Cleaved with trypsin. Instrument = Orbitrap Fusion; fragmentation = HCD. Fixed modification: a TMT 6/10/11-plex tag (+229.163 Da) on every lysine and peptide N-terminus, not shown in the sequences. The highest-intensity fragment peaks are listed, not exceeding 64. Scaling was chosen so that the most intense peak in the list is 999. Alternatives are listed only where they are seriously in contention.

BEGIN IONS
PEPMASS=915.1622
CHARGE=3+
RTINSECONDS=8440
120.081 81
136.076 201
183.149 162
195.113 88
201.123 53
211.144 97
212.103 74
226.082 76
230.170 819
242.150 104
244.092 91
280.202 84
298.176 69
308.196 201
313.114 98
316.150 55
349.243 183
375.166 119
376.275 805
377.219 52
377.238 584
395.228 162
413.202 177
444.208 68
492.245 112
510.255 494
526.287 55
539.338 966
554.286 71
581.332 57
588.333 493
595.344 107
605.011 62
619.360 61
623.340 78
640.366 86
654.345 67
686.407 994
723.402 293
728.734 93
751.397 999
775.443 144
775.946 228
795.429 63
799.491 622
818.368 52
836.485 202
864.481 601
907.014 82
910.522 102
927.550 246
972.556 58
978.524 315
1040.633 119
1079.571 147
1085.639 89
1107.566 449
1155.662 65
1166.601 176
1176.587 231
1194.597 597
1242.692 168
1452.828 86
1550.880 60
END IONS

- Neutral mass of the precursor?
  2742.465 Da, where the mass equals 3 times (m/z − 1.00728).

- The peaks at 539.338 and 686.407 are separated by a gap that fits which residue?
  A gap of 147.069 fits phenylalanine (F), residue mass 147.068.

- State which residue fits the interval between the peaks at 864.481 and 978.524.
  The gap amounts to 114.043; the matching residue is asparagine (N) at residue mass 114.043.

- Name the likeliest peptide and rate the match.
  1. FPNYLNESPPISDLQLFYK (0.99)

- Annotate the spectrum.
  120.081 → imm F
136.076 → imm Y
183.149 → internal-PI-CO
195.113 → internal-PP
201.123 → internal-IS
211.144 → internal-PI
212.103 → internal-PN
226.082 → internal-NE-H2O
230.170 → tag ion
242.150 → internal-LQ
244.092 → internal-NE
298.176 → internal-PIS
308.196 → internal-PPI
316.150 → internal-ISD
349.243 → a1
375.166 → internal-PNY
376.275 → y1
377.238 → b1
395.228 → internal-SPPI
413.202 → internal-PISD
444.208 → internal-LNES
510.255 → internal-PPISD
526.287 → internal-PISDL
539.338 → y2
588.333 → b3
623.340 → internal-PPISDL
654.345 → internal-PISDLQ
686.407 → y3
723.402 → a4
751.397 → b4
775.443 → y11++
775.946 → y11++ 13C
799.491 → y4
836.485 → a5
864.481 → b5
910.522 → y5-NH3
927.550 → y5
978.524 → b6
1040.633 → y6
1079.571 → a7
1107.566 → b7
1155.662 → y7
1166.601 → a8
1176.587 → b8-H2O
1194.597 → b8
1242.692 → y8
1452.828 → y10

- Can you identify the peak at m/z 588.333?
  m/z 588.333 is labelled b3, which refers to the first 3 residues (FPN), charge 1+.

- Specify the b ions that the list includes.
  b1, b3, b4, b5, b6, b7 and b8.